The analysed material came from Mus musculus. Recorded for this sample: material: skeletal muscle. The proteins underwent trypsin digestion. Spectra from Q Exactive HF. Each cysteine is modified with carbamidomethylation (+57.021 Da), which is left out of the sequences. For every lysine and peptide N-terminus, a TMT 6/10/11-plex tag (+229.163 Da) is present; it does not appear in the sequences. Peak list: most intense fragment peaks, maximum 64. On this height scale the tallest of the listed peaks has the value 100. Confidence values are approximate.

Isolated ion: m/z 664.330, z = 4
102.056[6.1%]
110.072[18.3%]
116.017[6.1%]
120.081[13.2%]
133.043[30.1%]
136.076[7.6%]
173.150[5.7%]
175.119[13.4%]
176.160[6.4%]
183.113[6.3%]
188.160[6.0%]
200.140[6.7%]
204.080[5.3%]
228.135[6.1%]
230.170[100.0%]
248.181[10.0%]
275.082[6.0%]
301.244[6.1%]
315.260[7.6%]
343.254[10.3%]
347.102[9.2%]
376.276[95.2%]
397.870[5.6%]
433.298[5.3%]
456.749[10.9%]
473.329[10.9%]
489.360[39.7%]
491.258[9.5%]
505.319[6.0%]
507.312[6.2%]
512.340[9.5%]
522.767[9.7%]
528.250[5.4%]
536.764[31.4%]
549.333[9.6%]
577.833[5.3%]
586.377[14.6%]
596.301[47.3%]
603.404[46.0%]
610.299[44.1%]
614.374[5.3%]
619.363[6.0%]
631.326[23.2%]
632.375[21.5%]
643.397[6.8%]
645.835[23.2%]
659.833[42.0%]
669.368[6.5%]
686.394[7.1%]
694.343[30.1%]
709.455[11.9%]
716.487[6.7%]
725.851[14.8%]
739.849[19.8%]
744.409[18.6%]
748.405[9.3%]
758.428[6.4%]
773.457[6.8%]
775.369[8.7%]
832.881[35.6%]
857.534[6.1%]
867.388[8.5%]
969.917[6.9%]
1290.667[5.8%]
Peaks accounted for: 102.056 = immonium E, 110.072 = immonium H, 120.081 = immonium F, 133.043 = immonium C(cam), 136.076 = immonium Y, 200.140 = internal NL-CO, 228.135 = internal NL, 230.170 = cleaved tag, 275.082 = internal CN, 347.102 = internal CAD, 376.276 = y1, 456.749 = b5^2, 489.360 = y2, 528.250 = b6-NH3^2, 536.764 = b6^2, 549.333 = b2, 586.377 = y3-NH3, 603.404 = y3, 610.299 = b7^2, 659.833 = b8^2, 669.368 = b3-NH3, 686.394 = b3, 716.487 = y4, 739.849 = b9^2, 775.369 = b10^2, 832.881 = b11^2, 969.917 = b13^2
Best match: YRHPECFVCADCNLNLK 0.90
Formula: C109[13C]8H182N30[15N]2O32S3
Theoretical neutral mass: 2653.2969 Da
Backbone bonds with an ion: 13 of 16
From protein: PDZ and LIM domain protein 3 (Pdlim3, O70209)